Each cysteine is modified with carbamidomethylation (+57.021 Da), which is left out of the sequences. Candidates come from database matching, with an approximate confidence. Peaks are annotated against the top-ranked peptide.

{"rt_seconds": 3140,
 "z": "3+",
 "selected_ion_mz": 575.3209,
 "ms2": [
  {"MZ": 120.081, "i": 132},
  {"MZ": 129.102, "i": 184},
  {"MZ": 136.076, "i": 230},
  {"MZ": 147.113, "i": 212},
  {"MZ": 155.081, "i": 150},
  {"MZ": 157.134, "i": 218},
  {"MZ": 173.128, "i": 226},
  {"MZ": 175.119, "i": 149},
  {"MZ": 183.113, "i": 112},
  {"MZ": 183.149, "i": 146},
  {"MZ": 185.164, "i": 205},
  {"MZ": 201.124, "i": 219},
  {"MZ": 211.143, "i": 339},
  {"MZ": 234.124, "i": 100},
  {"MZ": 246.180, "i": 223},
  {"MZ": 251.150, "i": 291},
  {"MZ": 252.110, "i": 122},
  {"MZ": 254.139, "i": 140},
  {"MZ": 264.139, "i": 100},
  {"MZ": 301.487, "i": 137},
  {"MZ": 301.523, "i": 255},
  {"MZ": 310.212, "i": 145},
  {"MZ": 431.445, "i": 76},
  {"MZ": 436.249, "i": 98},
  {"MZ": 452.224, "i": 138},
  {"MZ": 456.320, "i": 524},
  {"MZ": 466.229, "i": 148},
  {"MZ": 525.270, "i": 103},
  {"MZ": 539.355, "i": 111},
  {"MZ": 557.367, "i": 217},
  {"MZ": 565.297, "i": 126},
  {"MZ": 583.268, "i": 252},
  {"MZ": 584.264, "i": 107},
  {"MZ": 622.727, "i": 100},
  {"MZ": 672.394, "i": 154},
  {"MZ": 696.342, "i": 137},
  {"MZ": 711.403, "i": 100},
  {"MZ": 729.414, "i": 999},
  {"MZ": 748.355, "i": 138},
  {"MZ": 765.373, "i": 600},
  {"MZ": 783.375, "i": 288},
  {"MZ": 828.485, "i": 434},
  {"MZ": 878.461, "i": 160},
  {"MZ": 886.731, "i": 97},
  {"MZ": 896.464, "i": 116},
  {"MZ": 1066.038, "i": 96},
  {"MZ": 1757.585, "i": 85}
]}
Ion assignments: 147.113: y1 +K, 246.180: y2 +V, 456.320: y4 +PL, 557.367: y5 +T, 672.394: y6 +D, 729.414: y7 +G, 828.485: y8 +V, 251.150: b2 +IH, 452.224: b4 +NS, 583.268: b5 +M, 696.342: b6 +I, 783.375: b7 +S, 896.464: b8 +L, 129.102: y1-H2O, 539.355: y5-H2O, 711.403: y7-H2O, 765.373: b7-H2O, 878.461: b8-H2O, 173.128: IS-CO internal, 183.113: IS-H2O internal, 183.149: PL-CO internal, 201.124: IS internal, 211.143: PL internal, 252.110: HN internal, 310.212: PLV internal
Candidates:
* IHNSMISLVGDTPLVK, 99%
Chemical formula: C76H130N20O23S
Theoretical neutral mass: 1722.9338 Da
Mass error: +4.1 ppm
Intensity explained: 68%
Cleavages seen: 12 of 15
Measured neutral mass: 1722.941 Da
Order not fixed by the main ion series: I1-H2, N3-S4, P13-L14

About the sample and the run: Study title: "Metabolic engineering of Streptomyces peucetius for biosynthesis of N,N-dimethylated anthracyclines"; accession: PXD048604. The material is from Streptomyces peucetius subsp. caesius. Protease: trypsin. Measured on Q Exactive HF (HCD).